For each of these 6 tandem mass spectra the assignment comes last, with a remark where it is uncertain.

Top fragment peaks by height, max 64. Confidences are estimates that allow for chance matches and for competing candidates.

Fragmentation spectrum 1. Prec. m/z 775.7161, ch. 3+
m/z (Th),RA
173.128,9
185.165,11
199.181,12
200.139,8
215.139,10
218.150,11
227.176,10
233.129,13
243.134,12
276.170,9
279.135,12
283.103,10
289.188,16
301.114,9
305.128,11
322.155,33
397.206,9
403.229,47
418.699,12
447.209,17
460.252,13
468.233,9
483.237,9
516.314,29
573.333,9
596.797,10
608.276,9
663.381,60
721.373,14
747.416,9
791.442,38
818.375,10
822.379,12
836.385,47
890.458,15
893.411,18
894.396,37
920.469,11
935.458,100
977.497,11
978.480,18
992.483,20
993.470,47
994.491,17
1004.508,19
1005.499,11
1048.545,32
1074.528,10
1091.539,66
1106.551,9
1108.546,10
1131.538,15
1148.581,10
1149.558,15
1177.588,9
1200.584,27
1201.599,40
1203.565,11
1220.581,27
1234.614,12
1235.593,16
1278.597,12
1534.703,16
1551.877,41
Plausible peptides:
  (+57.02)-AFKNQEYSDHKEQFLVER: 0.20
  AFKNQEYSDH(+57.02)KEQFLVER: 0.05
  AFKNQEYSD(+57.02)HKEQFLVER: 0.05
Ion assignments under the best match: 403.229 y3, 516.314 y4, 663.381 y5, 791.442 y6, 920.469 y7, 1534.703 b12

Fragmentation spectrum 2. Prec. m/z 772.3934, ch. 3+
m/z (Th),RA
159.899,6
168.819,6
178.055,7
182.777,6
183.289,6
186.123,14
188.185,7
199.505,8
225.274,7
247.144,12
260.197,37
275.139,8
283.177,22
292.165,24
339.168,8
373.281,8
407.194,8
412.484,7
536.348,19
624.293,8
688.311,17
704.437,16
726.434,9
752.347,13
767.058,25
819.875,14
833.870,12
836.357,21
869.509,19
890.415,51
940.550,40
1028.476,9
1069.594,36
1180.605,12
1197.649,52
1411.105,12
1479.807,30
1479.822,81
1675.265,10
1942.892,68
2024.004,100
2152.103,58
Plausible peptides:
  YKDNNSNPK(+57.02)QEAGYLYLIK: 0.70
Ion assignments: 260.197 y2, 275.139 b2-NH3, 283.177 int(PK(+57.02)), 292.165 b2, 373.281 y3, 407.194 b3, 536.348 y4, 688.311 b11^2, 752.347 b13^2, 833.870 b14^2, 836.357 b7, 869.509 y7, 890.415 b15^2, 940.550 y8, 1069.594 y9, 1197.649 y10, 1479.822 y12, 1942.892 b16, 2024.004 y17, 2152.103 y18

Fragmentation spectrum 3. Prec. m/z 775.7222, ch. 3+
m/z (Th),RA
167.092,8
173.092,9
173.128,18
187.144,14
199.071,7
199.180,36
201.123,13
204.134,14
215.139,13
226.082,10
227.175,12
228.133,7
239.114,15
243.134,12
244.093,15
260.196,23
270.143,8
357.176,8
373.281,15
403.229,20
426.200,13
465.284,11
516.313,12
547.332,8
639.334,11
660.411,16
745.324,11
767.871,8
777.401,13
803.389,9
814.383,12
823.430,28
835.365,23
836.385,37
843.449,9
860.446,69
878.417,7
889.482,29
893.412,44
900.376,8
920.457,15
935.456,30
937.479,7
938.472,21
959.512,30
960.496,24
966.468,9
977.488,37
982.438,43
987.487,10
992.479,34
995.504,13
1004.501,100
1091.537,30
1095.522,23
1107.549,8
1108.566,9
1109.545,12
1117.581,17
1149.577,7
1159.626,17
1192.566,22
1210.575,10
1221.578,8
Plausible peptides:
  SDENALLAYNTATKLNSVDER picked at isotope +1: 0.40
  NHYFWSLFAQTSPNVGTSLR: 0.10
Ion assignments under the best match: 803.389 b15^2, 814.383 b8, 860.446 b16^2, 960.496 y8, 977.488 b9, 1091.537 b10, 1192.566 b11

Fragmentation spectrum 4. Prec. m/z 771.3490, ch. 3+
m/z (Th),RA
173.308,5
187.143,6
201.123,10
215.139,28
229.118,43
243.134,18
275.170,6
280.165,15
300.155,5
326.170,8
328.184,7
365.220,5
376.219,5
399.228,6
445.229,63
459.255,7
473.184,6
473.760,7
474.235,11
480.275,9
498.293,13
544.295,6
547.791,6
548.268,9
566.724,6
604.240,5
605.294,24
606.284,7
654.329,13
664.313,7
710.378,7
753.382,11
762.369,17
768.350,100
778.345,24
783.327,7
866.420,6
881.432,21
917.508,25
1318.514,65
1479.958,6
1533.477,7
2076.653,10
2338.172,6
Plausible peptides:
  LDH(+57.02)SEGSFDSADLIYGGDTQK: 0.35
  LDHSE(+57.02)GSFDSADLIYGGDTQK: 0.15
  (+57.02)-LDHSEGSFDSADLIYGGDTQK: 0.10
  LD(+57.02)HSEGSFDSADLIYGGDTQK: 0.05
Ion assignments under the best match: 201.123 a2, 229.118 b2, 275.170 y2, 300.155 int(ADL), 376.219 y3, 548.268 y5, 566.724 b10^2, 605.294 y6, 768.350 y7, 783.327 b7, 881.432 y8, 1318.514 b12

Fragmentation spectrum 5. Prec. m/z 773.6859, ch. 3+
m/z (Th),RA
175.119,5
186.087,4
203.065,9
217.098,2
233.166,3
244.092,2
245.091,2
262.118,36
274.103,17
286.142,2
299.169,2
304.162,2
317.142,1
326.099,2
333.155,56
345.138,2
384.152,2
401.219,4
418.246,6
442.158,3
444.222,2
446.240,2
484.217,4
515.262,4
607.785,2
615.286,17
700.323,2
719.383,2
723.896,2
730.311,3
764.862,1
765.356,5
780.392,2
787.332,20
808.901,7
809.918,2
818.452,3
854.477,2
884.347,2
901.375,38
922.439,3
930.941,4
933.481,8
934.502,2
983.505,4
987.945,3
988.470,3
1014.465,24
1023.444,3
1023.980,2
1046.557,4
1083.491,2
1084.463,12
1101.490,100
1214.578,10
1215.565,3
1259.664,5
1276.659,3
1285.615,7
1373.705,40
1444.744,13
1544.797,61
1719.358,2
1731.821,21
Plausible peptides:
  SDAANEN(+0.98)GDAPTEIDVNGC(+57.02)KIK: 0.95
Ion assignments: 203.065 b2, 244.092 int(GDA), 274.103 b3, 317.142 a4, 345.138 b4, 401.219 y7-NH3^2, 442.158 b5-NH3, 719.383 y6, 780.392 y14^2, 808.901 y15^2, 818.452 y7, 930.941 y17^2, 933.481 y8, 987.945 y18^2, 1014.465 y19-H2O^2, 1046.557 y9, 1276.659 y11, 1373.705 y12, 1444.744 y13, 1731.821 y16

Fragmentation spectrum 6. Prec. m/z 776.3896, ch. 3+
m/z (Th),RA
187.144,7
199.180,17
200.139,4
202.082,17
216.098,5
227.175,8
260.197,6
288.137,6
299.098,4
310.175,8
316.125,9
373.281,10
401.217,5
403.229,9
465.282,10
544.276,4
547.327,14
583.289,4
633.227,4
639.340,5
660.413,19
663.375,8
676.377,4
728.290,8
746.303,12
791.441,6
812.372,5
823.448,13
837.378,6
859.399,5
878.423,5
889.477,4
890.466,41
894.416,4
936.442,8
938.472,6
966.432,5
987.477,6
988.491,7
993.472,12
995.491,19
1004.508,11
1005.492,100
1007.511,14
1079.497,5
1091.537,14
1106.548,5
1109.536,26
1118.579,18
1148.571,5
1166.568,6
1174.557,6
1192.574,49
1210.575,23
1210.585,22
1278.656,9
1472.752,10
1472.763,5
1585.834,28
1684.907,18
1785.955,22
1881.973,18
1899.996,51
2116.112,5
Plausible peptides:
  FTYYYK(+70.04)NNGLQNQSVVYR: 0.35
  AKELM(+15.99)HSLIEDTTAYFNSLK: 0.10
Ion assignments under the best match: 639.340 y11^2, 936.442 b6, 993.472 y8, 995.491 b16^2

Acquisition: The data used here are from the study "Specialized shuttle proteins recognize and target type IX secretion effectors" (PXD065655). Sample origin: Flavobacterium johnsoniae. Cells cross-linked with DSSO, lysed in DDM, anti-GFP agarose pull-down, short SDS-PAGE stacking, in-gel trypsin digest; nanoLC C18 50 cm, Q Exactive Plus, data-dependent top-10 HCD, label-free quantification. Conditions of this sample: strain: CJ1827 (streptomycin-resistant derivative of ATCC 17061); material: cell lysate; medium: Casitone Yeast Extract (CYE); extract: anti-GFP co-immunoprecipitation after DSSO cross-linking. Protease: trypsin. Instrument used: Q Exactive Plus. Peaks come from MaxQuant's processed lists, in which most multiply charged fragments are given as 1+.